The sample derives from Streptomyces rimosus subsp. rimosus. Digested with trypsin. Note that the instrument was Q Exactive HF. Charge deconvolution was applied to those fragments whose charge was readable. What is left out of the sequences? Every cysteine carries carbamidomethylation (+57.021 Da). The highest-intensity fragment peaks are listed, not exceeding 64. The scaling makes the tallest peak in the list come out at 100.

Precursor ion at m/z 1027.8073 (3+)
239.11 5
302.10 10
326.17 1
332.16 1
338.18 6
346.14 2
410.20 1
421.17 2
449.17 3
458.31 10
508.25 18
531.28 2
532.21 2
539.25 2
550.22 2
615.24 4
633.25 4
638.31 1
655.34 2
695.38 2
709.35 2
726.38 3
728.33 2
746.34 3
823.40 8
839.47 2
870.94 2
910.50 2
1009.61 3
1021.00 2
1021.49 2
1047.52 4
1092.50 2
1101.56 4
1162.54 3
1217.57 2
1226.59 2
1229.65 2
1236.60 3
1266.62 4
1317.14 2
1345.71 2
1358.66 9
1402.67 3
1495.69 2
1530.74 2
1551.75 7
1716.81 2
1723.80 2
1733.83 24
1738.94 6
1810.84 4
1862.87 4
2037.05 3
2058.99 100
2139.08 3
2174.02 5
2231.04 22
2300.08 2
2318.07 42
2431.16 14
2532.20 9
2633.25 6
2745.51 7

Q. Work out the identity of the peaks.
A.
b3: 302.10
PVE internal: 326.17
PAY internal: 332.16
a4: 421.17
b4: 449.17
y4: 508.25
b5-H2O: 532.21
b5: 550.22
b6-H2O: 633.25
b7-H2O: 746.34
y7: 823.40
y19-H2O²⁺: 1021.00
y19-NH3²⁺: 1021.49
y10: 1092.50
y24²⁺: 1266.62
y25²⁺: 1317.14
y13: 1402.67
y16-NH3: 1716.81
y16: 1733.83
y17: 1862.87
y19: 2058.99
y20: 2174.02
y21: 2231.04
y22-H2O: 2300.08
y22: 2318.07
y23: 2431.16
y24: 2532.20
y25: 2633.25

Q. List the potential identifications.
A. DADFTTLSGDPVEPAYGPRPGDTVDGFER [high]